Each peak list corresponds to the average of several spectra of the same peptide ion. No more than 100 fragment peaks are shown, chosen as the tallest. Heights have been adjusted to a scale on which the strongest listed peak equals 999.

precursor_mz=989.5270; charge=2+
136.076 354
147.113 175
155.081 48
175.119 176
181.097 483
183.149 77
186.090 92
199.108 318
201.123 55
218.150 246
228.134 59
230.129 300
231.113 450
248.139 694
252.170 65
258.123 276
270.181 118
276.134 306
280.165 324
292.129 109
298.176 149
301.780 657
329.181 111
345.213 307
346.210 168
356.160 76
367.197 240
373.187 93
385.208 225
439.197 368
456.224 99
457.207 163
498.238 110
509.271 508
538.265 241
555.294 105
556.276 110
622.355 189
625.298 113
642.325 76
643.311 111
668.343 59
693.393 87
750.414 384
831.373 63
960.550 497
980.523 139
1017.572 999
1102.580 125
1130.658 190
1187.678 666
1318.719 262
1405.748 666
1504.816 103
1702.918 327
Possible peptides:
1. QFPTVSMGLGPIGAIYQAK (0.99)
PTMs: none
Molecular formula: C91H144N22O25S
Protein's organism: Escherichia coli
Residues whose order the peaks leave open: Q1-F2, P11-I12
Peaks accounted for:
136.08 → immonium Y
147.11 → y1
155.08 → internal-GP
181.10 → internal-PT-H2O
199.11 → internal-PT
201.12 → y2-NH3
218.15 → y2
228.13 → internal-GLG
248.14 → a2
258.12 → b2-H2O
276.13 → b2
280.17 → internal-PTV-H2O
292.13 → internal-YQ
298.18 → internal-PTV
329.18 → y3-NH3
346.21 → y3
356.16 → b3-NH3
373.19 → b3
385.21 → internal-PTVS
456.22 → b4-H2O
457.21 → b4-NH3
509.27 → y4
555.29 → b5-H2O
556.28 → b5-NH3
622.36 → y5
642.33 → b6-H2O
643.31 → b6-NH3
693.39 → y6
750.41 → y7
831.37 → b8-NH3
960.55 → y9
980.52 → precursor-H2O(2+)
1017.57 → y10
1130.66 → y11
1187.68 → y12
1318.72 → y13
1405.75 → y14
1504.82 → y15
1702.92 → y17

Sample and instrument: Material from Escherichia coli was analysed. Note that fragmentation was by HCD.